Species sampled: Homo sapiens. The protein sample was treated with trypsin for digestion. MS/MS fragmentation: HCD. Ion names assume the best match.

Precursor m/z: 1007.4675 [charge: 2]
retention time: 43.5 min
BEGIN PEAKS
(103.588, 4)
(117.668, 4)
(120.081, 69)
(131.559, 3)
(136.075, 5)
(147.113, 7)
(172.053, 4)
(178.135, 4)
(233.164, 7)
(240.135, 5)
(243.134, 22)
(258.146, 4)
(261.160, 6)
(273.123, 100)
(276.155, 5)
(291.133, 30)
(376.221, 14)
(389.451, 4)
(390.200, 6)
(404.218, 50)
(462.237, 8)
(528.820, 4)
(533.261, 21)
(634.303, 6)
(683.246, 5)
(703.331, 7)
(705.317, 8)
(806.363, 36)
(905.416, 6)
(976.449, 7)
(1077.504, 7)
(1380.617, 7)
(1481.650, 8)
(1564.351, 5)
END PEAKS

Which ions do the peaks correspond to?
y1 at 147.113; y2 at 276.155; y3 at 462.237; y5 at 705.317; y6 at 806.363; y9 at 1077.504; y12 at 1380.617; y13 at 1481.650; b2 at 291.133; b3 at 404.218; b4 at 533.261; b5 at 634.303; y2-H2O at 258.146; b2-H2O at 273.123; b6-H2O at 703.331; a3 at 376.221; int(FL-CO) at 233.164; int(LE) at 243.134; int(FL) at 261.160; int(FLE) at 390.200; immonium F at 120.081

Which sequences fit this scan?
* [Acetyl]-TFLETSTDTAVTNEWEK: 0.99

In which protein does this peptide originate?
Band 4.1-like protein 3 (EPB41L3, Q9Y2J2), residues 741 to 757.

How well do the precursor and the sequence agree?
Error in ppm: -0.5 (calculated m/z 1007.4680).

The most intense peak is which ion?
m/z 273.123 is labelled b2-H2O, which refers to the first 2 residues (TF), charge 1+ after loss of water.

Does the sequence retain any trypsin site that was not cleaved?
There are none.